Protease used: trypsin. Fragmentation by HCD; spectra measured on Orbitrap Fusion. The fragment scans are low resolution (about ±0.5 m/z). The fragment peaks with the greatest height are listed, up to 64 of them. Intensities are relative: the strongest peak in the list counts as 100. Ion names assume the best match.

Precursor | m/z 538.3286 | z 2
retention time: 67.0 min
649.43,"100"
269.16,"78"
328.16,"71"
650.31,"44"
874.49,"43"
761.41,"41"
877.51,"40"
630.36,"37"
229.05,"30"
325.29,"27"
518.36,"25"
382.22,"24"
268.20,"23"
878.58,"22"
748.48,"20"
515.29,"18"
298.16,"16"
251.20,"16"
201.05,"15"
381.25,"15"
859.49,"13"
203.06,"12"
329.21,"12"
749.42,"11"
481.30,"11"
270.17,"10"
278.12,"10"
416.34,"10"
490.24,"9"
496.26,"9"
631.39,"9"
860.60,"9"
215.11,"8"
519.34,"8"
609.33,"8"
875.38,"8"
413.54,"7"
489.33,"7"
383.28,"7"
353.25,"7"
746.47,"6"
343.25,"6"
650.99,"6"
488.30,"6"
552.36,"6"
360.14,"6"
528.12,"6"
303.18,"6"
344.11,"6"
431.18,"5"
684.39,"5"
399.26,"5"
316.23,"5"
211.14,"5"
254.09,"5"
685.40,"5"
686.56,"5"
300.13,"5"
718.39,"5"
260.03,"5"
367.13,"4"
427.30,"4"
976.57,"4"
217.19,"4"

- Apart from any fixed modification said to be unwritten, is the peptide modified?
  None.

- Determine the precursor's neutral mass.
  The calculation (m/z − 1.00728) × 2 returns 1074.643 Da.

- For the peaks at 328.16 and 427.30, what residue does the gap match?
  Gap 99.14: valine (V), residue mass 99.07.

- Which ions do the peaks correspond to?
  649.43 y6; 269.16 y2; 328.16 b3; 650.31 y6 M+1; 877.51 y8; 325.29 y6^2; 382.22 y3; 878.58 y8 M+1; 748.48 y7; 251.20 y2-18; 859.49 y8-18; 749.42 y7 M+1; 481.30 y4; 496.26 a5; 860.60 y8-18 M+1; 383.28 y3 M+1; 552.36 y5; 399.26 a4; 300.13 a3; 427.30 b4; 976.57 y9

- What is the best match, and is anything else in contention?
  1) VVEVPAVIHL [99%]

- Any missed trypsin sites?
  No, none.